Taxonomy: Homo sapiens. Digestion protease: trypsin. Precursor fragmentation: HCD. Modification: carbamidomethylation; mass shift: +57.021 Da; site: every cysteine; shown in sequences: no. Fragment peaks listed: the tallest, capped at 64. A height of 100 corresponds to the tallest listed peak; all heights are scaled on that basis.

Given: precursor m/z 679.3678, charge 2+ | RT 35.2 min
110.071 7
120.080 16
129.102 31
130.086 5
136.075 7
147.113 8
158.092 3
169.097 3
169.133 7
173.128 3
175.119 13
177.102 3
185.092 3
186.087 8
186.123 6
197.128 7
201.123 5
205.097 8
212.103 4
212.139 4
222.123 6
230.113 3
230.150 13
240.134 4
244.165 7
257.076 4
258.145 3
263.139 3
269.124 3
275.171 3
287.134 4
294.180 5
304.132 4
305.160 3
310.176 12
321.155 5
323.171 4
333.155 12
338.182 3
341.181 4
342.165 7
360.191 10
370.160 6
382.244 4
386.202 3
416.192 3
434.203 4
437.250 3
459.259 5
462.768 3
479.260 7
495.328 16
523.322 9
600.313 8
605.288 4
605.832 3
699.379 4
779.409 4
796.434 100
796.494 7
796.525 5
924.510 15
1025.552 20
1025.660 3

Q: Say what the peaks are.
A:
y1 +R	175.119
y2 +Y	338.182
y3 +V	437.250
y4 +Y	600.313
y5 +V	699.379
y6 +P	796.434
y7^2 +K	462.768
y10^2 +GQT	605.832
b2 +FG	205.097
b3 +Q	333.155
b4 +T	434.203
y1-17	158.092
y2-17	321.155
y6-17	779.409
b4-18	416.192
a2	177.102
a3	305.160
internal-PV-28	169.133
internal-GQ	186.087
internal-PV	197.128
internal-QT-18	212.103
internal-TK-18	212.139
internal-QT	230.113
internal-TK	230.150
internal-VY	263.139
internal-GQT-18	269.124
internal-GQT	287.134
internal-PVY	360.191
internal-PVYV	459.259
imm(F)	120.080
imm(Y)	136.075

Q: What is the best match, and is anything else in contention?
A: FGQTKPVYVYR
Est. probability: 99%
Other contenders: none in contention

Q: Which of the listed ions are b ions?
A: b2, b3 and b4.

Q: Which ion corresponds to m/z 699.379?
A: The peak at m/z 699.379 is y5: the last 5 residues (VYVYR), charge 1+.